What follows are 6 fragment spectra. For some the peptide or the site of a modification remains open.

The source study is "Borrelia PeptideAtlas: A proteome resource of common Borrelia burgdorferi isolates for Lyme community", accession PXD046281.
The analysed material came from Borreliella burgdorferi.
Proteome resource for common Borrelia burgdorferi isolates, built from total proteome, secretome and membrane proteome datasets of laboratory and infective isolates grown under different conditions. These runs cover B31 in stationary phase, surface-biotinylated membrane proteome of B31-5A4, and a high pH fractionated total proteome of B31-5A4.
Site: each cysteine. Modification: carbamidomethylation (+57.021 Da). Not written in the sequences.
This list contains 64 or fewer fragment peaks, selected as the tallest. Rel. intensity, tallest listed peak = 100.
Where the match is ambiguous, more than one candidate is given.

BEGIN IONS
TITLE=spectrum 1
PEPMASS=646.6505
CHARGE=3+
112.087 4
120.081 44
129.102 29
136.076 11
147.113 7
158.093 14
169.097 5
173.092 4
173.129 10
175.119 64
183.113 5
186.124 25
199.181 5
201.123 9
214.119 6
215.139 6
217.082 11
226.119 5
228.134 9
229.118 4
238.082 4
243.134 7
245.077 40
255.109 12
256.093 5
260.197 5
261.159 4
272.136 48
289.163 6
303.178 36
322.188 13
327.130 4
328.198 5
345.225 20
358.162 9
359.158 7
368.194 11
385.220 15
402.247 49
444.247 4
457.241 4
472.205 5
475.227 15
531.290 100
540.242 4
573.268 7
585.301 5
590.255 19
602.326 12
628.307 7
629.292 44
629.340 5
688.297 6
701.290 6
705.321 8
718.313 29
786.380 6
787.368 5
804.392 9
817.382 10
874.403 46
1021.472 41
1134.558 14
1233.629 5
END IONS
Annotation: none
ID: unidentified

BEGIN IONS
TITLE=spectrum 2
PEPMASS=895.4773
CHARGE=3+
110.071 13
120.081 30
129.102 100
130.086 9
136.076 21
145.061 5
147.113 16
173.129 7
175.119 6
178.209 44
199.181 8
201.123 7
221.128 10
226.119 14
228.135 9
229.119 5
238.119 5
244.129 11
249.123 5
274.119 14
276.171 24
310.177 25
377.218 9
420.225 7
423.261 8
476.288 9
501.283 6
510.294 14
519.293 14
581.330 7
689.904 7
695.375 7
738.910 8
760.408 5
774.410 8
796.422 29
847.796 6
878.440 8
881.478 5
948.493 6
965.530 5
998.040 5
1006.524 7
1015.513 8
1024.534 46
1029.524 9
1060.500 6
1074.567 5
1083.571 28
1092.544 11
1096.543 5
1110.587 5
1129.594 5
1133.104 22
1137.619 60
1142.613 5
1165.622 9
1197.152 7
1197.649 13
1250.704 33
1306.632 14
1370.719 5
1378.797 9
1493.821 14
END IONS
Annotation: 120.081 -> imm F | 129.102 -> y1-H2O | 130.086 -> y1-NH3 | 136.076 -> imm Y | 147.113 -> y1 | 173.129 -> SI-CO internal | 201.123 -> SI internal | 229.119 -> ID internal | 244.129 -> DK internal | 276.171 -> FK internal | 310.177 -> y2 | 423.261 -> y3 | 510.294 -> y4 | 581.330 -> y5 | 689.904 -> y12++ | 695.375 -> y6 | 738.910 -> y13-NH3++ | 796.422 -> y7 | 998.040 -> y18++ | 1006.524 -> y9-H2O | 1024.534 -> y9 | 1060.500 -> b10-NH3 | 1074.567 -> y20-H2O++ | 1083.571 -> y20++ | 1133.104 -> y21++ | 1137.619 -> y10 | 1197.152 -> y22++ | 1197.649 -> y22++ M+1 | 1250.704 -> y11 | 1378.797 -> y12 | 1493.821 -> y13
ID: [+42.0106]-TFKVGNVDSSIDKLLEVTNASLYK isolated at M+1 (95%); else [+42.0106]-TFKVGN[+0.9840]VDSSIDKLLEVTNASLYK (5%)
The 1 Da shift has two readings: isotope or deamidation.
Residues whose order the peaks leave open: T1-F2, G5-N6, V7-I11, E16-V17

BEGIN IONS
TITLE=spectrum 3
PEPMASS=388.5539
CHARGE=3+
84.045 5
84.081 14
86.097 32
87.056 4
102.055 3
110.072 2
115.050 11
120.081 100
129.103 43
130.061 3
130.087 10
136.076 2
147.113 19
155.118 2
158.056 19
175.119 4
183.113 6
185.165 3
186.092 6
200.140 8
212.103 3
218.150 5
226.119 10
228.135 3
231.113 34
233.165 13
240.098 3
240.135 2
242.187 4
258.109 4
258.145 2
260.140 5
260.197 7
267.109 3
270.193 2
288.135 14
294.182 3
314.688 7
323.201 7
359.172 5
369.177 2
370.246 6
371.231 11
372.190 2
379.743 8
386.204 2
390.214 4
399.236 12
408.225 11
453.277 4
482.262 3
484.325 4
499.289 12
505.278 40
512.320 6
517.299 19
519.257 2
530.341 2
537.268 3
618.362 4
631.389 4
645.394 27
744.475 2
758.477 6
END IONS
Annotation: 84.045 -> a1 | 84.081 -> imm K-NH3 | 86.097 -> imm L/I | 102.055 -> imm E | 120.081 -> imm F | 129.103 -> y1-H2O | 130.087 -> y1-NH3 | 147.113 -> y1 | 231.113 -> a2 | 240.098 -> EQ-H2O internal | 240.135 -> KE-H2O internal | 242.187 -> y2-H2O | 258.109 -> EQ internal | 258.145 -> KE internal | 260.197 -> y2 | 314.688 -> y5-NH3++ | 323.201 -> y5++ | 370.246 -> y3-H2O | 371.231 -> y3-NH3 | 379.743 -> y6++ | 386.204 -> KEQ internal | 408.225 -> FFL internal | 453.277 -> y7++ | 499.289 -> y4-H2O | 517.299 -> y4 | 519.257 -> b4 | 645.394 -> y5 | 758.477 -> y6
ID: [-18.0106]-EFFLKEQLK (99%)
Residues whose order the peaks leave open: E1-F2, E6-Q7

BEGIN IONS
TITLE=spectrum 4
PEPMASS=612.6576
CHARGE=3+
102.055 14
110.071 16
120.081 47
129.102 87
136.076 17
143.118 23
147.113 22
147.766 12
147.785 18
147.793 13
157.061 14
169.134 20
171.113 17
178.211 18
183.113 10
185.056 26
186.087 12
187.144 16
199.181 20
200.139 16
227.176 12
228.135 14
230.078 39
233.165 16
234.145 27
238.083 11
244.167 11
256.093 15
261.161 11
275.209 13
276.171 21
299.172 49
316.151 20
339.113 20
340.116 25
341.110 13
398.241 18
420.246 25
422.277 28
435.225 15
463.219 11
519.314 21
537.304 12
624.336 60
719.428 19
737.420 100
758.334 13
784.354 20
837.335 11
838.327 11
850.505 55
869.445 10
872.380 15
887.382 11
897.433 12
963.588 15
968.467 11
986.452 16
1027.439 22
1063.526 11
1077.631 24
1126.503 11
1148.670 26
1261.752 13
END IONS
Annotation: none
ID: unknown

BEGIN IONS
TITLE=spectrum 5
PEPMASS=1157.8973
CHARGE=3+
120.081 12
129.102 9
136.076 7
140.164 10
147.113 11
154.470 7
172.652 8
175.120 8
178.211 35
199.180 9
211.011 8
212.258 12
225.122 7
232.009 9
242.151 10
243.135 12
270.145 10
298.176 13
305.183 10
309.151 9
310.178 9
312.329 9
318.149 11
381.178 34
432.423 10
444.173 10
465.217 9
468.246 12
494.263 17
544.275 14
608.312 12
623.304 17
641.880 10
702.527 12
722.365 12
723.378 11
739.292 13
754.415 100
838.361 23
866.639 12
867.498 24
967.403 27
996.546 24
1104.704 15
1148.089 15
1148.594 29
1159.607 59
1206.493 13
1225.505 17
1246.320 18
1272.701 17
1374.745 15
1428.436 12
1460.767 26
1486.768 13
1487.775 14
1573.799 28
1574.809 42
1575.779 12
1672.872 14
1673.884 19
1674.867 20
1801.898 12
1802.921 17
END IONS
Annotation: 120.081 -> imm F | 129.102 -> y1-H2O | 136.076 -> imm Y | 147.113 -> y1 | 225.122 -> EI-H2O internal | 243.135 -> EI internal | 298.176 -> PIS internal | 310.178 -> y2 | 318.149 -> b3 | 444.173 -> DNVD internal | 465.217 -> b4 | 544.275 -> y4 | 608.312 -> PISFY internal | 739.292 -> b6 | 754.415 -> y6 | 838.361 -> b7 | 867.498 -> y7 | 967.403 -> b8 | 996.546 -> y8 | 1159.607 -> y9 | 1272.701 -> y10 | 1460.767 -> y12 | 1674.867 -> y14
ID: VAM[+15.9949]FCNVESTSIIDNVDVSTIYEIPISFYK isolated at M+1 (85%)
Residues whose order the peaks leave open: V1-M3, C5-N6, S9-V16, D17-V18, S19-T20, P25-I26, S27-F28

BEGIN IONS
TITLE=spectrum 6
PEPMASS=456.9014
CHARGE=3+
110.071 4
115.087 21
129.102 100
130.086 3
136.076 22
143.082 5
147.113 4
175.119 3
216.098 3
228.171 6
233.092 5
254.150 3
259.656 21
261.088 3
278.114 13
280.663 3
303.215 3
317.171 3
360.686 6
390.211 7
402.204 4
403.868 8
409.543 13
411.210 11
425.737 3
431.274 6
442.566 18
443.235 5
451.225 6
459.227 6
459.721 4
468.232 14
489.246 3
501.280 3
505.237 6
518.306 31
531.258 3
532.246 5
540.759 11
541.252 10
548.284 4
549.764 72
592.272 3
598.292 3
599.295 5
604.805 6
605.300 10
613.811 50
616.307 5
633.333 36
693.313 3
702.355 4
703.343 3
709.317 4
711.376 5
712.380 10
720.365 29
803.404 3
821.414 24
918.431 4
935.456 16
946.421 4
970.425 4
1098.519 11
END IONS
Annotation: 129.102 -> y1-H2O | 130.086 -> y1-NH3 | 136.076 -> imm Y | 147.113 -> y1 | 216.098 -> NT internal | 259.656 -> y4++ | 278.114 -> YN internal | 303.215 -> y2 | 317.171 -> y5++ | 360.686 -> y6++ | 402.204 -> y7-H2O++ | 409.543 -> y10+++ | 411.210 -> y7++ | 431.274 -> y3 | 459.227 -> y8-H2O++ | 459.721 -> y8-NH3++ | 468.232 -> y8++ | 501.280 -> y4-NH3 | 518.306 -> y4 | 540.759 -> y9-H2O++ | 541.252 -> y9-NH3++ | 549.764 -> y9++ | 604.805 -> y10-H2O++ | 605.300 -> y10-NH3++ | 613.811 -> y10++ | 616.307 -> y5-NH3 | 633.333 -> y5 | 702.355 -> y6-H2O | 703.343 -> y6-NH3 | 720.365 -> y6 | 803.404 -> y7-H2O | 821.414 -> y7 | 918.431 -> y8-NH3 | 935.456 -> y8 | 1098.519 -> y9
ID: [+42.0106]-VKYNTSDSQRK isolated at M+1 (99%)
Residues whose order the peaks leave open: none